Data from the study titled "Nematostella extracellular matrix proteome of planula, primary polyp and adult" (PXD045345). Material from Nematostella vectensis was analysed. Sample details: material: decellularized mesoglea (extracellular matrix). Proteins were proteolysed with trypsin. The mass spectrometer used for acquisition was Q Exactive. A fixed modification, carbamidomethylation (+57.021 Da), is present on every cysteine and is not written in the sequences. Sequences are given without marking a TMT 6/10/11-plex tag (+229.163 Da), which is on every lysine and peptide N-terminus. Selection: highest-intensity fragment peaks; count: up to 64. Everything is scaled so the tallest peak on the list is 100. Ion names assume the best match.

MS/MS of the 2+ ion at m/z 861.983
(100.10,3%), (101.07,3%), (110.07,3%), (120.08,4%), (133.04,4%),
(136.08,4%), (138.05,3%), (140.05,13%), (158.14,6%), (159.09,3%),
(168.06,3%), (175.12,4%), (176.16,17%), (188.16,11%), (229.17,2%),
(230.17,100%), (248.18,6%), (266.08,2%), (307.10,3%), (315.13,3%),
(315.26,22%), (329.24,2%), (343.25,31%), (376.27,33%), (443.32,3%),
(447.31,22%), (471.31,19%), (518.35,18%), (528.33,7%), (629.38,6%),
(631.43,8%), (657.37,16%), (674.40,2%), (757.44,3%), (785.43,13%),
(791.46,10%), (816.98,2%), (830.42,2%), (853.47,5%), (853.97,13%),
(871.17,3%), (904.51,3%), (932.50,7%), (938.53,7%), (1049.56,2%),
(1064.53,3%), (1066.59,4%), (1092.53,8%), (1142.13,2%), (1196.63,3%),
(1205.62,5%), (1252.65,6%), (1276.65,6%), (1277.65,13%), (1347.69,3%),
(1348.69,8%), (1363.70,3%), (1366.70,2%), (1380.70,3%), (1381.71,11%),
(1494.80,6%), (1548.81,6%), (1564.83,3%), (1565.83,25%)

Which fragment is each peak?
376.27 (y1 +K), 447.31 (y2 +A), 518.35 (y3 +A), 631.43 (y4 +L), 791.46 (y5 +C), 938.53 (y6 +F), 1066.59 (y7 +Q), 1252.65 (y9 +GE), 1380.70 (y10 +Q), 343.25 (b1 +I), 471.31 (b2 +Q), 528.33 (b3 +G), 657.37 (b4 +E), 785.43 (b5 +Q), 932.50 (b6 +F), 1092.53 (b7 +C), 1205.62 (b8 +L), 1276.65 (b9 +A), 1347.69 (b10 +A), 1049.56 (y7-NH3), 315.26 (a1), 443.32 (a2), 629.38 (a4), 757.44 (a5), 904.51 (a6), 1064.53 (a7), 853.47 (p-NH3++), 315.13 (internal QGE), 101.07 (immonium Q), 120.08 (immonium F), 133.04 (immonium C(cam)), 230.17 (tag ion)

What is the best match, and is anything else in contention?
IQGEQFCLAAK
Confidence in the match: confident
Alternatives: n/a

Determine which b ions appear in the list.
b1, b2, b3, b4, b5, b6, b7, b8, b9 and b10.

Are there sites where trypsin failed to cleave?
No.